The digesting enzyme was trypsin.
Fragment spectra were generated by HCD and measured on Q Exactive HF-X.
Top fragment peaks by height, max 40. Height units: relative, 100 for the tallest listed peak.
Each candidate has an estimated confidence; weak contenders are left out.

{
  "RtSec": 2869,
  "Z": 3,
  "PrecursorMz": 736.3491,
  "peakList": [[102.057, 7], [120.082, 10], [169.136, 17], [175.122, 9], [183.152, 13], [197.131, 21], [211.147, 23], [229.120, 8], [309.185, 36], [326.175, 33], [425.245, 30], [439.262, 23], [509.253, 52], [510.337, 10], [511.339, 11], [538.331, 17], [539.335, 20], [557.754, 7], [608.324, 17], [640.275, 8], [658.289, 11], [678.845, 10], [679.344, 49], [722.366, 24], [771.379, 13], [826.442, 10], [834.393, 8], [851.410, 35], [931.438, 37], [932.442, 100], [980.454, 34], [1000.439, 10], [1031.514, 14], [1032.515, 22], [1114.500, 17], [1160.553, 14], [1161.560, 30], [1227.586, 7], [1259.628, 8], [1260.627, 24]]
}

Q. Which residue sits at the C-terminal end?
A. R, that is, arginine.

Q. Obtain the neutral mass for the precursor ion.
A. Neutral mass: 2206.025 Da; formula: (m/z − 1.00728) × 3.

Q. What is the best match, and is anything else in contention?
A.
1. EYHDLLNDNLEENVGNYR (confident)

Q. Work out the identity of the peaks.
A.
102.057: a1
175.122: y1
509.253: y4
557.754: b9++
608.324: y5
640.275: b5-H2O
658.289: b5
722.366: y6
771.379: b6
834.393: y7-NH3
851.410: y7
980.454: y8
1000.439: b8
1114.500: b9
1227.586: b10

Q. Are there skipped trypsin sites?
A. No site was missed.

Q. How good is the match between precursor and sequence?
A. The theoretical value, m/z 736.3382, yields a relative error of +14.8 ppm.

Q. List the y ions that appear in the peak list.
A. y1, y4, y5, y6, y7 and y8.